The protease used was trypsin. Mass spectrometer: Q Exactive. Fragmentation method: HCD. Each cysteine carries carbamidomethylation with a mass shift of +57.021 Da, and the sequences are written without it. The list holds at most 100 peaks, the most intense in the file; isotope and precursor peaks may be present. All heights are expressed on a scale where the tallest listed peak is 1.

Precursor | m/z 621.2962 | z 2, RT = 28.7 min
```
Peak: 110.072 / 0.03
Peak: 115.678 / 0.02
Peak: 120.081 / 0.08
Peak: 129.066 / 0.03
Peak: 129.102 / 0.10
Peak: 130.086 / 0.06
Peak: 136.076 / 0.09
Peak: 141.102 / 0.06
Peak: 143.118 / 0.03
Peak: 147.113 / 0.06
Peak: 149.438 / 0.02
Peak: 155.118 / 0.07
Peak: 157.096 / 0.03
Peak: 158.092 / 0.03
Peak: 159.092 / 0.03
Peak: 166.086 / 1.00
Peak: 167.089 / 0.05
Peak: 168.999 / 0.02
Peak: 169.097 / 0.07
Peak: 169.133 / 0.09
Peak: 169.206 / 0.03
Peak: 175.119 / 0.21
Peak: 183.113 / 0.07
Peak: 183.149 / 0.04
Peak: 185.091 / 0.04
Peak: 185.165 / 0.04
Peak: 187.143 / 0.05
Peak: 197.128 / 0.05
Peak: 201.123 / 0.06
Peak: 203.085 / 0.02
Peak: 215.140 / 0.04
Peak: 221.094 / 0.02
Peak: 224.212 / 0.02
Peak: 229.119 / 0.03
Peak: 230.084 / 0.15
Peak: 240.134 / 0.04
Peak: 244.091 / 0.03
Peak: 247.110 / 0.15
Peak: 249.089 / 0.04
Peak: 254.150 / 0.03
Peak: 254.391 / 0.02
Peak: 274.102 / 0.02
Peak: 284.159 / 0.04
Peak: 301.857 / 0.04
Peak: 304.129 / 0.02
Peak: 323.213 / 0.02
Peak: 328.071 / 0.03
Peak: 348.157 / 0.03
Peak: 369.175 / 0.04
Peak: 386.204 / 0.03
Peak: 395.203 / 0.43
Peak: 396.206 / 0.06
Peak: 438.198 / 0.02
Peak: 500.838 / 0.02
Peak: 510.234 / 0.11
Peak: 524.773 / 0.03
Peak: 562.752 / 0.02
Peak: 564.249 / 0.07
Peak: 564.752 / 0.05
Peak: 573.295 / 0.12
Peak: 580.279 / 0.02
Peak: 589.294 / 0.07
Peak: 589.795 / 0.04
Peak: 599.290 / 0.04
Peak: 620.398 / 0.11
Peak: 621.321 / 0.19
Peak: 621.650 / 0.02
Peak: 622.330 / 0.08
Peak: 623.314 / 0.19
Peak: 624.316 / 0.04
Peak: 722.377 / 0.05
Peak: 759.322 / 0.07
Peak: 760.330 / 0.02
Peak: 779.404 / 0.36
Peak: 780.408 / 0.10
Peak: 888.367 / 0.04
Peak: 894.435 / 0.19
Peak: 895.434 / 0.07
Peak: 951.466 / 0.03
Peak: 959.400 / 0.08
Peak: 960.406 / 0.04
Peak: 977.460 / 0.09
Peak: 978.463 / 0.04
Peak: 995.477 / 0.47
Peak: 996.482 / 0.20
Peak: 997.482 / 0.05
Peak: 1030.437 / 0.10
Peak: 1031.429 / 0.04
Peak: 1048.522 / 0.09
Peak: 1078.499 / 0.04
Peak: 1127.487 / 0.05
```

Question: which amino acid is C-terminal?
R = arginine.

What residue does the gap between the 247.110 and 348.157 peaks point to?
The spacing of 101.047 matches threonine (T), whose residue mass is 101.048.

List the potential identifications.
VM[+15.9949]TDGVLDGYR, probability 99%

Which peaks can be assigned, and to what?
136.076 → Y immonium
158.092 → y1-NH3
175.119 → y1
183.113 → b2-CH4SO
247.110 → b2
274.102 → internal TDG
284.159 → b3-CH4SO
348.157 → b3
395.203 → y3
396.206 → y3 isotope
510.234 → y4
562.752 → y10-H2O 2+
589.294 → precursor-CH4SO 2+
589.795 → precursor-CH4SO 2+ isotope
623.314 → y5
624.316 → y5 isotope
722.377 → y6
779.404 → y7
780.408 → y7 isotope
894.435 → y8
895.434 → y8 isotope
977.460 → y9-H2O
978.463 → y9-H2O isotope
995.477 → y9
996.482 → y9 isotope
997.482 → y9 2nd isotope

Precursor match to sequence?
Using the theoretical m/z of 621.2952, one obtains an error of +1.7 ppm.

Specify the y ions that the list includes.
y1, y3, y4, y5, y6, y7, y8 and y9.

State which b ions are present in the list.
b2 and b3.

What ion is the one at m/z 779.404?
The annotation at m/z 779.404 is y7, which stands for the last 7 residues (GVLDGYR), charge 1+.